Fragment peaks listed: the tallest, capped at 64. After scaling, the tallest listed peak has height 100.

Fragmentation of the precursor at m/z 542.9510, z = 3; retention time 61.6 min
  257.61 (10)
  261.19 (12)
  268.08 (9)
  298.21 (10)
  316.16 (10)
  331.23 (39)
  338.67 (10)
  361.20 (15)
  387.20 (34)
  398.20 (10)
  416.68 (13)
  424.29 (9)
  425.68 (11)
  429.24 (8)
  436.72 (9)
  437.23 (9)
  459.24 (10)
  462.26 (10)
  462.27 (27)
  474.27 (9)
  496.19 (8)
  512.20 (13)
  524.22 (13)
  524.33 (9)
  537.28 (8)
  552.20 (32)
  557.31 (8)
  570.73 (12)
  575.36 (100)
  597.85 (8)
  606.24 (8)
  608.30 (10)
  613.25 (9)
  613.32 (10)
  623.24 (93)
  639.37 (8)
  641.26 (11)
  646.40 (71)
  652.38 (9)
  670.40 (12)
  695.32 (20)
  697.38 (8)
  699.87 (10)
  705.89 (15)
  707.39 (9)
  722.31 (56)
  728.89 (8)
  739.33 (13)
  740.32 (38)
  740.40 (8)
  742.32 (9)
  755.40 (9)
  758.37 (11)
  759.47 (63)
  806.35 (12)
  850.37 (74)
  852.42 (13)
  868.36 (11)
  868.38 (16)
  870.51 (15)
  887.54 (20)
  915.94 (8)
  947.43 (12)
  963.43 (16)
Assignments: {"331.23": "y3", "387.20": "int(ALMA)", "425.68": "b8-H2O²⁺", "462.27": "y4", "537.28": "parent-NH3³⁺", "552.20": "b5-H2O", "575.36": "y5", "597.85": "y11²⁺", "623.24": "b6-H2O", "639.37": "y12-H2O²⁺", "641.26": "b6", "646.40": "y6", "697.38": "y13-NH3²⁺", "705.89": "y13²⁺", "722.31": "b7-H2O", "740.32": "b7", "740.40": "y14-H2O²⁺", "759.47": "y7", "850.37": "b8-H2O", "868.38": "b8", "870.51": "y8-NH3", "887.54": "y8", "963.43": "b9-H2O"}
Possible sequences:
* ESDTHAVQIALMALK: 0.99
Chemical formula: C70H119N19O23S
Source protein: Guanylate cyclase soluble subunit alpha-1 (GUCY1A1, Q02108)
Protein positions: 541-555
Species: Homo sapiens
Measured neutral mass: 1625.831 Da
Residues the ladder does not order: E1-S2, D3-T4, H5-A6, A13-K15

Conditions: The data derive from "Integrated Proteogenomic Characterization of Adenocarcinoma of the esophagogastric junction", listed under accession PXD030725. Species sampled: Homo sapiens. Experimental condition: material: esophagogastric junction tissue. Proteolytic enzyme: trypsin. Recorded on autoflex.